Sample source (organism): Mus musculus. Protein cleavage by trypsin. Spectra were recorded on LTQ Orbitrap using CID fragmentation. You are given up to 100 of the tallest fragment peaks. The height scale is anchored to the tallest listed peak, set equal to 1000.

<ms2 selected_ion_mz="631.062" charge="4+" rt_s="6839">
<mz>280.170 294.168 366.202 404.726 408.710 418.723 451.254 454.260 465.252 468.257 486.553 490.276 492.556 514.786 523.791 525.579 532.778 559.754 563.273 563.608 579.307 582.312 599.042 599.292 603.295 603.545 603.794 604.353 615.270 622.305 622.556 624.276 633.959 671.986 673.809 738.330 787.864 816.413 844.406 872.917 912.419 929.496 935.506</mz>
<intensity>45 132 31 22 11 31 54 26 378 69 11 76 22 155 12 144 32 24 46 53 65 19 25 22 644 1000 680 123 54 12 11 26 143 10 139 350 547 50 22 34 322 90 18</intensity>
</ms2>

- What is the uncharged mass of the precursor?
  The expression (m/z − 1.00728) × 4 evaluates to 2520.219 Da.

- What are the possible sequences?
  1) GRLYPW[Trp->Kynurenin]GIVEVENQAHC[Carbamidomethyl]DFVK	90%

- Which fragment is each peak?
  559.754 y(9)(2+), 624.276 y(10)(2+), 673.809 y(11)(2+), 738.330 y(12)(2+), 492.556 y(12)(3+), 787.864 y(13)(2+), 525.579 y(13)(3+), 844.406 y(14)(2+), 563.273 y(14)(3+), 872.917 y(15)(2+), 490.276 b(4), 294.168 b(5)(2+), 523.791 b(9)(2+), 671.986 b(17)(3+), 615.270 y(10)-H2O(2+), 816.413 b(7)-H2O, 408.710 b(7)-H2O(2+), 929.496 b(8)-H2O, 465.252 b(8)-H2O(2+), 514.786 b(9)-H2O(2+), 579.307 b(10)-H2O(2+), 563.608 y(14)(3+) M+1

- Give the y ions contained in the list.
  y9, y10, y11, y12, y13, y14 and y15.

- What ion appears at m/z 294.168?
  For m/z 294.168, the assignment is b(5)(2+): the first 5 residues (GRLYP), charge 2+.

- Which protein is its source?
  Septin-5 (Septin5, Q9Z2Q6), residues 262 to 282; the same sequence is also encoded elsewhere (other genes: 1).

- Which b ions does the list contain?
  b4, b5, b9 and b17.